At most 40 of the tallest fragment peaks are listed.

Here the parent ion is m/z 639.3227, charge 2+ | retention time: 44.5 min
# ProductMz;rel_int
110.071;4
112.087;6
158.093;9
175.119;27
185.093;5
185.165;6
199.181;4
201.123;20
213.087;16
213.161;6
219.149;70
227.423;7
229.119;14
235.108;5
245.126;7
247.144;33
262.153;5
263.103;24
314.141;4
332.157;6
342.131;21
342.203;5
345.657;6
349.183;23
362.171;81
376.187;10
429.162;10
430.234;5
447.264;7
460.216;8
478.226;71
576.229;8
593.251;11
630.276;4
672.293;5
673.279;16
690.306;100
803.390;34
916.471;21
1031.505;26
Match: VFDILPDESSR
Est. probability: 99%
Mods: none | Monoisotopic mass: 1276.6299 Da | Error: +0.7 ppm | Bond coverage: 9 of 10 | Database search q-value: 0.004 | Order taken from the database: V1-F2
Ions assigned:
y6	690.31
b3	362.17
y4	478.23
a2	219.15
y7	803.39
b2	247.14
y1	175.12
y9	1031.51
FD internal	263.10
y3	349.18
PDE internal	342.13
y8	916.47
DI-CO internal	201.12
PD internal	213.09
y6-NH3	673.28
DI internal	229.12
y5	593.25
FDI internal	376.19
PDES internal	429.16
y1-NH3	158.09
y5-NH3	576.23
y4-H2O	460.22
y2-NH3	245.13
y3-NH3	332.16
imm R-NH3	112.09
y6^2	345.66
PD-CO internal	185.09
y6-H2O	672.29
DIL internal	342.20
FD-CO internal	235.11
y2	262.15

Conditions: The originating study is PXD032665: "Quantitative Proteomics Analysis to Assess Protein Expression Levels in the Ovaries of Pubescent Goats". Material from Capra hircus was analysed. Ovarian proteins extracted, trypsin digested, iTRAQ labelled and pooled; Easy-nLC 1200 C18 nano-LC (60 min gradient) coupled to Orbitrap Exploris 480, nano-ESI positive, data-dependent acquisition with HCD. Sample details: strain: Anhui white goat; material: ovary; itraq mix: prepubertal and pubertal ovaries. Proteolysis: trypsin.